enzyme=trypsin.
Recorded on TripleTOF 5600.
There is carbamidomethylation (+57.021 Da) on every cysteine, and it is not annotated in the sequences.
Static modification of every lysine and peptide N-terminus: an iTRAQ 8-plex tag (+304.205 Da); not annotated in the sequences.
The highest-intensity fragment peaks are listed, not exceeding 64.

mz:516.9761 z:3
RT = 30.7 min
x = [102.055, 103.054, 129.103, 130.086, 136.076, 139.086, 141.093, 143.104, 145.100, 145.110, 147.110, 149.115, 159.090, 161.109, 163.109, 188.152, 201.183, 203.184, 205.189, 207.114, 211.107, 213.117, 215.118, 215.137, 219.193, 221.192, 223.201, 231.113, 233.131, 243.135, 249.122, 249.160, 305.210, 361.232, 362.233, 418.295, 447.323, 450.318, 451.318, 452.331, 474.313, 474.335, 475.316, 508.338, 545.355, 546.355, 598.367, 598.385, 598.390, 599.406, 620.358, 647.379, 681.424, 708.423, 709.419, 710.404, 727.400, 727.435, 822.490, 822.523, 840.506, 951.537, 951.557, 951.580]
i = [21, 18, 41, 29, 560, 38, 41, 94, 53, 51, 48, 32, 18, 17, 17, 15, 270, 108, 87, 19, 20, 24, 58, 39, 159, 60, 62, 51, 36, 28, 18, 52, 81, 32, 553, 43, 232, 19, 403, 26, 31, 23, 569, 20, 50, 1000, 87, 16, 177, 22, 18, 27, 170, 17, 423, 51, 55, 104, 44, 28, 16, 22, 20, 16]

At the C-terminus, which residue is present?
K (lysine).

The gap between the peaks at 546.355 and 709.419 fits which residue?
The two peaks differ by 163.064; this matches tyrosine (Y), residue mass 163.063.

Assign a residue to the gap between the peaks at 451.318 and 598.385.
Measured gap 147.067 versus residue mass 147.068: a match to phenylalanine (F).

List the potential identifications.
GIAYIEFK, probability 99%

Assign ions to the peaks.
b3 (546.36) | b2 (475.32) | Y immonium (136.08) | b1 (362.23) | b4 (709.42) | y1 (451.32) | a2 (447.32) | a4 (681.42) | y3 (727.44) | whole tag (305.21) | y3-NH3 (710.40) | b5 (822.49) | int IE-CO (215.14) | int IE (243.14) | b6 (951.54) | E immonium (102.06) | y2 (598.39) | y4 (840.51)

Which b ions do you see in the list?
b1, b2, b3, b4, b5 and b6.

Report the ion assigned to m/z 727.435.
m/z 727.435 is identified as y3, representing the last 3 residues (EFK), charge 1+.